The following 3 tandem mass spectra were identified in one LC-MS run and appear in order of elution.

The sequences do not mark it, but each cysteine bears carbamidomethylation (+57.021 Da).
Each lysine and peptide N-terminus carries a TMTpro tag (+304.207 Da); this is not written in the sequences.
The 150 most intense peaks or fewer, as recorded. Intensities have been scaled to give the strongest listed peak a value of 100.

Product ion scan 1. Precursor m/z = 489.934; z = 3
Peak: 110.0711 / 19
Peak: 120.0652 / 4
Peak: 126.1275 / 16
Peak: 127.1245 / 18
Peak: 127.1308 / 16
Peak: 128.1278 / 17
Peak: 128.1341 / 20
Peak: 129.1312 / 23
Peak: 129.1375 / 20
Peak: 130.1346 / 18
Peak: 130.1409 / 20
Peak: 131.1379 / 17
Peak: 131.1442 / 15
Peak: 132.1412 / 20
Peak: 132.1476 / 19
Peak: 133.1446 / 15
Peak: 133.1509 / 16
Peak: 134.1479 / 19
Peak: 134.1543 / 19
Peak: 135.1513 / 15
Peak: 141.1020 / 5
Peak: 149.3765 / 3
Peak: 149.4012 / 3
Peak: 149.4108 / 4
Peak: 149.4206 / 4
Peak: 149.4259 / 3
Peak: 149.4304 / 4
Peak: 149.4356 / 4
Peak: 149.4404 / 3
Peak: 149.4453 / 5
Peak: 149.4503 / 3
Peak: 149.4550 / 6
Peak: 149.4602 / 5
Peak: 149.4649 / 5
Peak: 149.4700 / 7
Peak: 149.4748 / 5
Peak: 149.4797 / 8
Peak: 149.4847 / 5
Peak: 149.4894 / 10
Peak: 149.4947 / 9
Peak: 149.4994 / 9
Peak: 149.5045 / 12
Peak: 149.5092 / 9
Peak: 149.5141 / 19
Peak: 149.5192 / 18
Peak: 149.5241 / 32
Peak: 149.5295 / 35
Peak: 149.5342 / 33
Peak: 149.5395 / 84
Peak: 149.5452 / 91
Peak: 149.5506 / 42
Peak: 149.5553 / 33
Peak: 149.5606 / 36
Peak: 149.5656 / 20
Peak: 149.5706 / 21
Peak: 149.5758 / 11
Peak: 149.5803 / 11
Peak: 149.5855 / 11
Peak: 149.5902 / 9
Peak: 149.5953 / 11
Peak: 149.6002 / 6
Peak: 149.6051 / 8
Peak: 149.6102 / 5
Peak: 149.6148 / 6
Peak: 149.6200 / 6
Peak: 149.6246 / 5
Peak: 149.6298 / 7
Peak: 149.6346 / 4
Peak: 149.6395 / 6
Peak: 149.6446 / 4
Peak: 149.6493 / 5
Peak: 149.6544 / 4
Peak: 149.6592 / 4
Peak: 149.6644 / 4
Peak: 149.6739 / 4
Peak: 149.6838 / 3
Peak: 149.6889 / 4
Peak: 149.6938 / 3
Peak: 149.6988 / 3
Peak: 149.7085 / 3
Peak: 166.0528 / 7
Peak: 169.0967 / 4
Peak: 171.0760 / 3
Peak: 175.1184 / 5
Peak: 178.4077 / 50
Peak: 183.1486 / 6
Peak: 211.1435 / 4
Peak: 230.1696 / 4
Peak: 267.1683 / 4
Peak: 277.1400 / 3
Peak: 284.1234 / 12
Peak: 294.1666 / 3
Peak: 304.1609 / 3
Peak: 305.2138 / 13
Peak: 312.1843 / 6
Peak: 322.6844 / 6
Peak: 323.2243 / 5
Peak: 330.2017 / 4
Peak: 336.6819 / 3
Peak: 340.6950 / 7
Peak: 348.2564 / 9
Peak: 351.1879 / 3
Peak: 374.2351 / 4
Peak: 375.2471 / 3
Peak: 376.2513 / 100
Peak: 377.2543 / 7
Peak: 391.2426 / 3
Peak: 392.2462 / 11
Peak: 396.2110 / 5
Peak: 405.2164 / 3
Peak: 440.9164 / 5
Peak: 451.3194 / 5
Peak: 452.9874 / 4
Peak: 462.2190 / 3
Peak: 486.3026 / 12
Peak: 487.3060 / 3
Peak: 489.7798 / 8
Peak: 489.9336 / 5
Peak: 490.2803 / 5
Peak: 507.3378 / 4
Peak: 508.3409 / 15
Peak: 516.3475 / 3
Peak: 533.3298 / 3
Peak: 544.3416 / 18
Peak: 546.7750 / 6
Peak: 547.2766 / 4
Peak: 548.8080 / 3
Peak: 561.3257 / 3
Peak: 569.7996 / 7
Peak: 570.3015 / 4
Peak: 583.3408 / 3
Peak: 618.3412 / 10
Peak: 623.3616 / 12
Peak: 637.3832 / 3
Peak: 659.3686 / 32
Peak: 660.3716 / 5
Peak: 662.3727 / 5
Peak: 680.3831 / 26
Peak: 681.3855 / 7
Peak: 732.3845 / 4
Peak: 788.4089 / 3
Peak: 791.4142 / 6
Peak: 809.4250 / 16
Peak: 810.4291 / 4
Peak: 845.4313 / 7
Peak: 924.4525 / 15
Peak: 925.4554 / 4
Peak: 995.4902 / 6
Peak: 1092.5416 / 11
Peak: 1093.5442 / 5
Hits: {"APADEGHRPLT": "99%"}
Intensity explained: 44%; Bond coverage: 9 of 10
Annotation: 110.0711 is imm H, 120.0652 is y1, 126.1275 is reporter, 127.1245 is reporter, 127.1308 is reporter, 128.1278 is reporter, 128.1341 is reporter, 129.1312 is reporter, 129.1375 is reporter, 130.1346 is reporter, 130.1409 is reporter, 131.1379 is reporter, 131.1442 is reporter, 132.1412 is reporter, 132.1476 is reporter, 133.1446 is reporter, 133.1509 is reporter, 134.1479 is reporter, 134.1543 is reporter, 135.1513 is reporter, 284.1234 is int(PAD), 305.2138 is intact tag, 312.1843 is y5 2+, 330.2017 is y3, 340.6950 is y6 2+, 348.2564 is a1, 351.1879 is int(GHR), 376.2513 is b1, 377.2543 is b1 isotope, 396.2110 is y7-H2O 2+, 405.2164 is y7 2+, 486.3026 is y4, 487.3060 is y4 isotope, 489.9336 is precursor 3+, 516.3475 is a3, 544.3416 is b3, 546.7750 is y10 2+, 547.2766 is y10 2+ isotope, 569.7996 is b8 2+, 570.3015 is b8 2+ isotope, 623.3616 is y5, 659.3686 is b4, 660.3716 is b4 isotope, 662.3727 is y6-H2O, 680.3831 is y6, 681.3855 is y6 isotope, 788.4089 is b5, 791.4142 is y7-H2O, 809.4250 is y7, 810.4291 is y7 isotope, 845.4313 is b6, 924.4525 is y8, 925.4554 is y8 isotope, 995.4902 is y9, 1092.5416 is y10, 1093.5442 is y10 isotope

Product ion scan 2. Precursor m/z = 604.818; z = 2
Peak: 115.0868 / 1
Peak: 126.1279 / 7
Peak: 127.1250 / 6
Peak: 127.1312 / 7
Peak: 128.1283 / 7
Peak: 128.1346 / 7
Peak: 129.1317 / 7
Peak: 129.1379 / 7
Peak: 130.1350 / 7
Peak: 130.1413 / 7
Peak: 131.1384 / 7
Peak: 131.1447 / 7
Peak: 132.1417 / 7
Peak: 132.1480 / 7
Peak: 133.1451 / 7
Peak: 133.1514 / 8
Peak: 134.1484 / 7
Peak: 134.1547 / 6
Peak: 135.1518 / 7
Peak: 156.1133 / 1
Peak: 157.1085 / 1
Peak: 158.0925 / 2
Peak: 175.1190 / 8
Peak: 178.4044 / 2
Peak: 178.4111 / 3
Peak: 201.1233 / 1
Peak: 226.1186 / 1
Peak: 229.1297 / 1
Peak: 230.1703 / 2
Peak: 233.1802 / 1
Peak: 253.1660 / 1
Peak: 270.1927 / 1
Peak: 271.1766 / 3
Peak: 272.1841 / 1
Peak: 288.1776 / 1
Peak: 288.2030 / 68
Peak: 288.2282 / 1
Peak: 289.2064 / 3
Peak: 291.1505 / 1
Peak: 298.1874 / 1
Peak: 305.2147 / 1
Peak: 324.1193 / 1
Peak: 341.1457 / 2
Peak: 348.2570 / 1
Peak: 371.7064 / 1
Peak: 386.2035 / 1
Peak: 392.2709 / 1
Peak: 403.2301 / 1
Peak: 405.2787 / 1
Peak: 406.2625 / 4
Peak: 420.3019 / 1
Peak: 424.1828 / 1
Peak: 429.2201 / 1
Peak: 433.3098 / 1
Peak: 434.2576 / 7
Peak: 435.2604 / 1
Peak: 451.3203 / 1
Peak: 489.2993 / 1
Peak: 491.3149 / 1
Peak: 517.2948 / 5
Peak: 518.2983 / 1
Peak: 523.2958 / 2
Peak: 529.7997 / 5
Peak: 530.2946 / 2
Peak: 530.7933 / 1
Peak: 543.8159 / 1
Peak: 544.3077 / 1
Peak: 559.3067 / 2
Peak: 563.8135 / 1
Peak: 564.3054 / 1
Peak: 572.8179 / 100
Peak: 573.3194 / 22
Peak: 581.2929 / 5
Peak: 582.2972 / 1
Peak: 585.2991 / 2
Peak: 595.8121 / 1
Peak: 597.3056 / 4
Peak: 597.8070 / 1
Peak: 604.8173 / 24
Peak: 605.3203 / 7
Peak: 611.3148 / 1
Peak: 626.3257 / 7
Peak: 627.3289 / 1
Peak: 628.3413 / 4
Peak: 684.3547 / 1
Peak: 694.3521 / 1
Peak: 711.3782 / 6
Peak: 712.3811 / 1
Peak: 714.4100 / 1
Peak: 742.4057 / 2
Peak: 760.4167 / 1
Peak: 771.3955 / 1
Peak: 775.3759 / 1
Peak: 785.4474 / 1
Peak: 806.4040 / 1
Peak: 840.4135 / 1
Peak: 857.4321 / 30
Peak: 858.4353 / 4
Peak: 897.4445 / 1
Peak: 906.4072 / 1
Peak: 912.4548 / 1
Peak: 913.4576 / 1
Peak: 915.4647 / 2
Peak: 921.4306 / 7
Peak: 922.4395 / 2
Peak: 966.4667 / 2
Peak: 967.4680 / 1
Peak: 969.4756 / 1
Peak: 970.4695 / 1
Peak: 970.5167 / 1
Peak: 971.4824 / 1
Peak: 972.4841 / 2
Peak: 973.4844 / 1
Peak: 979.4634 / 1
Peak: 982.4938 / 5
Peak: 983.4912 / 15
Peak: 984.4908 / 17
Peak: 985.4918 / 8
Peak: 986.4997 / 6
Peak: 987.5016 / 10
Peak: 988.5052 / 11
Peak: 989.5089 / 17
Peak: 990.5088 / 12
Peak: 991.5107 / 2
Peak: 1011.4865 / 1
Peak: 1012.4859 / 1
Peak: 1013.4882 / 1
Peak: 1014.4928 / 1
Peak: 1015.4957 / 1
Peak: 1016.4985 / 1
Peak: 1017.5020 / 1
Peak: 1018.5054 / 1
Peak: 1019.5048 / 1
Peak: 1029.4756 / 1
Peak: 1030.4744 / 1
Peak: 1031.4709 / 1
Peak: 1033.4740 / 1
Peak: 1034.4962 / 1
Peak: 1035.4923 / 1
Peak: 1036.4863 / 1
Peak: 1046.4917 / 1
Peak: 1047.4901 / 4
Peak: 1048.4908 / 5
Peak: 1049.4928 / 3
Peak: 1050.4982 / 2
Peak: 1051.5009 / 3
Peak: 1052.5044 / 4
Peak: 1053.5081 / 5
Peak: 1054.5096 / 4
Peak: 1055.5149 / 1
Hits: {"EM[+15.9949]PQDLR": "98%"}
Intensity explained: 68%; Bond coverage: 5 of 6
Annotation: 126.1279 is reporter, 127.1250 is reporter, 127.1312 is reporter, 128.1283 is reporter, 128.1346 is reporter, 129.1317 is reporter, 129.1379 is reporter, 130.1350 is reporter, 130.1413 is reporter, 131.1384 is reporter, 131.1447 is reporter, 132.1417 is reporter, 132.1480 is reporter, 133.1451 is reporter, 133.1514 is reporter, 134.1484 is reporter, 134.1547 is reporter, 135.1518 is reporter, 157.1085 is y1-H2O, 158.0925 is y1-NH3, 175.1190 is y1, 270.1927 is y2-H2O, 271.1766 is y2-NH3, 288.2030 is y2, 289.2064 is y2 isotope, 305.2147 is intact tag, 341.1457 is int(PQD), 386.2035 is y3-NH3, 403.2301 is y3, 406.2625 is a1, 434.2576 is b1, 435.2604 is b1 isotope, 517.2948 is b2-CH4SO, 518.2983 is b2-CH4SO isotope, 572.8179 is precursor-CH4SO 2+, 573.3194 is precursor-CH4SO 2+ isotope, 581.2929 is b2, 582.2972 is b2 isotope, 595.8121 is precursor-H2O 2+, 604.8173 is precursor 2+, 605.3203 is precursor 2+ isotope, 611.3148 is y5-NH3, 628.3413 is y5, 711.3782 is y6-CH4SO, 712.3811 is y6-CH4SO isotope, 742.4057 is b4-CH4SO, 775.3759 is y6, 806.4040 is b4, 857.4321 is b5-CH4SO, 858.4353 is b5-CH4SO isotope, 921.4306 is b5, 922.4395 is b5 isotope, 970.5167 is b6-CH4SO

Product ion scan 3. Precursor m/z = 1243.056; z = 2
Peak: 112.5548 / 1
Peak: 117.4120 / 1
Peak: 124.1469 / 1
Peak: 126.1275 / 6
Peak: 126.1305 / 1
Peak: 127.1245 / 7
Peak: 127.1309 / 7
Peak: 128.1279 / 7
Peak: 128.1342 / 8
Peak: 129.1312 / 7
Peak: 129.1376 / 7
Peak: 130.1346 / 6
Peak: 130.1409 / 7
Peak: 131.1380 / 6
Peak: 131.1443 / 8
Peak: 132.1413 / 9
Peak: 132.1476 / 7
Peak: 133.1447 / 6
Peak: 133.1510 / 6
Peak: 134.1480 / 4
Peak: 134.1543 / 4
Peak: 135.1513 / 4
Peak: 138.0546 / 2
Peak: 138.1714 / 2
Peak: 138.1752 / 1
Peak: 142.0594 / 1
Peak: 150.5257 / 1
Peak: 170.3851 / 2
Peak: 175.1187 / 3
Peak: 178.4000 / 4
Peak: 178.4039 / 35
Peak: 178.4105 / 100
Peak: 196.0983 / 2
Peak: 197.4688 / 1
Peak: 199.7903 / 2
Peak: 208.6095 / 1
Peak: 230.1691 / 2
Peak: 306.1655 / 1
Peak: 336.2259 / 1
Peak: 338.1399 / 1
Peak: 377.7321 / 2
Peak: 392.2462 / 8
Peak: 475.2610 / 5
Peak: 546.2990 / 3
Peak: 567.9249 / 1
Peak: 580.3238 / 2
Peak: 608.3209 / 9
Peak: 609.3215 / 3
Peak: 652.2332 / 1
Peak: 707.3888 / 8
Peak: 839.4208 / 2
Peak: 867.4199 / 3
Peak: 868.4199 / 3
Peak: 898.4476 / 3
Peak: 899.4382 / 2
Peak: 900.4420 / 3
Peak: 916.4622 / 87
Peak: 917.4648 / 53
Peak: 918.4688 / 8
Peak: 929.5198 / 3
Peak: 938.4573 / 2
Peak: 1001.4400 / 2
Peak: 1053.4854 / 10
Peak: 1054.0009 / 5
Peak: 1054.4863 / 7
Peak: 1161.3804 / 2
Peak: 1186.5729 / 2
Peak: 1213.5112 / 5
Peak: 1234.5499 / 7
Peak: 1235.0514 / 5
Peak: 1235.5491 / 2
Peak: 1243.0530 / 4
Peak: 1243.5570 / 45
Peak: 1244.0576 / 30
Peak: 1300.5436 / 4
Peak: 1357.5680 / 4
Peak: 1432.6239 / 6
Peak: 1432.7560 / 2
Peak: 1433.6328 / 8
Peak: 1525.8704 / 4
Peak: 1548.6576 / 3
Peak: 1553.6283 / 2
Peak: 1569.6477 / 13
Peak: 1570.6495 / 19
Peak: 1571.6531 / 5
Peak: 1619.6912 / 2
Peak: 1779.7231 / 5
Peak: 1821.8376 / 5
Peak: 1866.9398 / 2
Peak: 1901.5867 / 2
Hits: {"SSEVCADCSGPDPSWASVNR": "99%"}
Intensity explained: 60%; Bond coverage: 13 of 19
Annotation: 126.1275 is reporter, 126.1305 is reporter, 127.1245 is reporter, 127.1309 is reporter, 128.1279 is reporter, 128.1342 is reporter, 129.1312 is reporter, 129.1376 is reporter, 130.1346 is reporter, 130.1409 is reporter, 131.1380 is reporter, 131.1443 is reporter, 132.1413 is reporter, 132.1476 is reporter, 133.1447 is reporter, 133.1510 is reporter, 134.1480 is reporter, 134.1543 is reporter, 135.1513 is reporter, 175.1187 is y1, 392.2462 is b1, 475.2610 is y4, 546.2990 is y5, 580.3238 is a3, 608.3209 is b3, 609.3215 is b3 isotope, 707.3888 is b4, 839.4208 is a5, 867.4199 is b5, 868.4199 is b5 isotope, 898.4476 is y8-H2O, 899.4382 is y8-NH3, 916.4622 is y8, 917.4648 is y8 isotope, 918.4688 is y8 2nd isotope, 938.4573 is b6, 1053.4854 is b7, 1054.4863 is b7 isotope, 1213.5112 is b8, 1234.5499 is precursor-NH3 2+, 1235.0514 is precursor-NH3 2+ isotope, 1235.5491 is precursor-NH3 2+ 2nd isotope, 1243.0530 is precursor 2+, 1300.5436 is b9, 1357.5680 is b10, 1432.6239 is y13, 1433.6328 is y13 isotope, 1569.6477 is b12, 1570.6495 is b12 isotope, 1571.6531 is b12 2nd isotope

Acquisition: Sample species: Homo sapiens. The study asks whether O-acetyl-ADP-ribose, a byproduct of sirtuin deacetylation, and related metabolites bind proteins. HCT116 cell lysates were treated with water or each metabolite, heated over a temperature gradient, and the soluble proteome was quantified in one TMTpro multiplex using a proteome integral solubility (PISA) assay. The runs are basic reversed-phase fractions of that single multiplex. The sample: strain: HCT116; material: cell lysate; extract: soluble fraction after 48-58 °C heat gradient; multiplexed treatments: water control, O-acetyl-ADP-ribose, ADP-ribose, nicotinamide, NAD, AMP (1 mM each). The sample was digested using trypsin. Tandem mass spectra were obtained on Orbitrap Fusion Lumos by means of HCD fragmentation.